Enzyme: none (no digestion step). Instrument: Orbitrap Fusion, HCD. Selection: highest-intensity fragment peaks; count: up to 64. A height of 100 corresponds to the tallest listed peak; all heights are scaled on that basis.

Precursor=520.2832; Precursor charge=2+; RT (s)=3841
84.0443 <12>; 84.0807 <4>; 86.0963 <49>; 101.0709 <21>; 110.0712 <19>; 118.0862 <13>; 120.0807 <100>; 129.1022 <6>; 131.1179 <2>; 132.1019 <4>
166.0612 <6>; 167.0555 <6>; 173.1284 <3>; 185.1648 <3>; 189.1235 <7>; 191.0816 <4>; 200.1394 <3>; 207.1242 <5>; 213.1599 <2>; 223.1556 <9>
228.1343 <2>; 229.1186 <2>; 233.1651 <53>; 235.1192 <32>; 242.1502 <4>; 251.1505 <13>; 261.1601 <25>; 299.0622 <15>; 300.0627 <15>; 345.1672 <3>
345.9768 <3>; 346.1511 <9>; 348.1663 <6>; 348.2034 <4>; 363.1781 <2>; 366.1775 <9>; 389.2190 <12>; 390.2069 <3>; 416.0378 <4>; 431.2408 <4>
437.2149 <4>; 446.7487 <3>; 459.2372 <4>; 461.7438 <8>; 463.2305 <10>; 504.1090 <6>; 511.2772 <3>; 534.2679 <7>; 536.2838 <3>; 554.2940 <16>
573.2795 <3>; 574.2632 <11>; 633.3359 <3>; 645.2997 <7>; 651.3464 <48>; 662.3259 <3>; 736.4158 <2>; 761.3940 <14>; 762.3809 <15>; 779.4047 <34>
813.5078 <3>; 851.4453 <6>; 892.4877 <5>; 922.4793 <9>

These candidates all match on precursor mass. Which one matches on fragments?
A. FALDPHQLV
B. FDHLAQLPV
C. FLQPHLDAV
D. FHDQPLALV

Answer C: FLQPHLDAV. Match counts for b and y ions: 5 for A, 5 for B, 14 for C and 5 for D.

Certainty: 0.99
Marked peaks:
mz,ion
118.0862,y_1
189.1235,y_2
554.2940,y_5
651.3464,y_6
779.4047,y_7
390.2069,y_7 2+
892.4877,y_8
446.7487,y_8 2+
261.1601,b_2
389.2190,b_3
736.4158,b_6
851.4453,b_7
922.4793,b_8
461.7438,b_8 2+
536.2838,y_5-H2O
633.3359,y_6-H2O
761.3940,y_7-H2O
762.3809,y_7-NH3
233.1651,a_2
511.2772,precursor-H2O 2+
207.1242,internal-PH-CO
223.1556,internal-HL-CO
229.1186,internal-LD
235.1192,internal-PH
242.1502,internal-LQ
251.1505,internal-HL
348.2034,internal-PHL
363.1781,internal-QPH
366.1775,internal-HLD
437.2149,internal-HLDA
463.2305,internal-PHLD
534.2679,internal-PHLDA
84.0443,Imm-Q-NH3
86.0963,Imm-L/I
101.0709,Imm-Q
110.0712,Imm-H
120.0807,Imm-F